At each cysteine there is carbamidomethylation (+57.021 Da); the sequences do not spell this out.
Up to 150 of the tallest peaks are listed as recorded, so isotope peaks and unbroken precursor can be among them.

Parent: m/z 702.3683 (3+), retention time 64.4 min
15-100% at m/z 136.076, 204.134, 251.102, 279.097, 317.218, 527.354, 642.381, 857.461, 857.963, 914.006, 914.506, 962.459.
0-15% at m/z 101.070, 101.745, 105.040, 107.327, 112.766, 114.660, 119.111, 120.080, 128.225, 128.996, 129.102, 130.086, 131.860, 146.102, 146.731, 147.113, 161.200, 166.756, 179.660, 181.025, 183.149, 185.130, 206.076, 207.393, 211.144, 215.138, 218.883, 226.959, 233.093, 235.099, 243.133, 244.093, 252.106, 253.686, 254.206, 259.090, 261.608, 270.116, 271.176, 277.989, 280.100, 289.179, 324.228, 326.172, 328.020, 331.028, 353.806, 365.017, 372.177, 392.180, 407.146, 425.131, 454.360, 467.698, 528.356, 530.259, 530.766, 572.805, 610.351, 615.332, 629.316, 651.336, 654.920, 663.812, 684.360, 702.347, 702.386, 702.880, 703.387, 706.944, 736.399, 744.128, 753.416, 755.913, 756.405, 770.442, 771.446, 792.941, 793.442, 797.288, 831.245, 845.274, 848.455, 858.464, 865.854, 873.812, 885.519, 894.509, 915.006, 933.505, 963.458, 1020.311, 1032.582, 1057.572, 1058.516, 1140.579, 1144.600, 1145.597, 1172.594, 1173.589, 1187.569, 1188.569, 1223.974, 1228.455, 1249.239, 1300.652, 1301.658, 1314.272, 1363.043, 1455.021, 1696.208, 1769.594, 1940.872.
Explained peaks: 101.070: imm. Q, 129.102: y1-H2O, 130.086: y1-NH3, 136.076: imm. Y, 147.113: y1, 183.149: int(PL-CO), 204.134: y2, 211.144: int(PL), 215.138: int(LE-CO), 243.133: int(LE), 244.093: int(QD), 251.102: a2, 252.106: a2 M+1, 279.097: b2, 280.100: b2 M+1, 317.218: y3, 324.228: int(PLL), 326.172: int(DPL), 392.180: b3, 527.354: y5, 528.356: y5 M+1, 530.259: b9++, 642.381: y6, 736.399: y13++, 753.416: y7-NH3, 770.442: y7, 771.446: y7 M+1, 792.941: y14++, 793.442: y14++ M+1, 848.455: y15-H2O++, 857.461: y15++, 857.963: y15++ M+1, 858.464: y15++ M+2, 914.006: y16++, 914.506: y16++ M+1, 915.006: y16++ M+2, 933.505: y8, 962.459: b8, 963.458: b8 M+1, 1144.600: a10, 1145.597: a10 M+1, 1172.594: b10, 1173.589: b10 M+1
Top candidate: DYLEIRDGPLYQDPLLGK - 99%
Molecular formula: C96H149N23O30
Calculated mass: 2104.0841 Da
Error: -0.5 ppm
Intensity explained: 72%
Backbone bonds with an ion: 13 of 17
Taxon: Homo sapiens

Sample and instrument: Biological source: Homo sapiens. Sample details: clinical group: histologically normal; time: adult; material: kidney; extract: SDS-PAGE gel protein fractionation; method: gel fractionation, LTQ Orbitrap Velos; fraction: 31. The digesting enzyme was trypsin. Fragmentation used: HCD.